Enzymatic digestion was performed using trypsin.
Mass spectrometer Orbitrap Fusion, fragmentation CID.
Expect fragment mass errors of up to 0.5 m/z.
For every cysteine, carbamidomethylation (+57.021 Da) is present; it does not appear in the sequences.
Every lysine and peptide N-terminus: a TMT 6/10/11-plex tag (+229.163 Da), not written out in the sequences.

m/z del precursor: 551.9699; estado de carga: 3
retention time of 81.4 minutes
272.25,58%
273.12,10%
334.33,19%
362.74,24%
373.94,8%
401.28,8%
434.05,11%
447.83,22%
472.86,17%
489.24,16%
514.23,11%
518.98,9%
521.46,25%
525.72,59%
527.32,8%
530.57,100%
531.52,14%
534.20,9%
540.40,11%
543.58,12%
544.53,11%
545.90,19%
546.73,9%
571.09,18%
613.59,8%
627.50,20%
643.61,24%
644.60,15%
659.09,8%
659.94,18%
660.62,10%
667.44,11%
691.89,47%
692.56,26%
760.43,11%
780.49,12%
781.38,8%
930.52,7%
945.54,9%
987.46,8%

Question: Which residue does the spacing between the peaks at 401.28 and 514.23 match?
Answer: The gap equals 112.95 and corresponds to leucine or isoleucine (L/I), which has a residue mass of 113.08.

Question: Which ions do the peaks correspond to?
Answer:
272.25: y2
334.33: b5²⁺
362.74: b6²⁺
401.28: y3
447.83: b8²⁺
514.23: y4
521.46: b9²⁺
530.57: b4
531.52: b4 isotope
571.09: b10²⁺
613.59: y5
627.50: b11²⁺
667.44: b5
691.89: b12²⁺
760.43: y6
930.52: y8
987.46: y9

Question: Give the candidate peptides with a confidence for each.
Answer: GSGVHGGLM(ox)VLEPR
Confidence: 99%

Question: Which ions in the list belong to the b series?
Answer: b4, b5, b6, b8, b9, b10, b11 and b12.

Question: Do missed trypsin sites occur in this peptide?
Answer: Zero.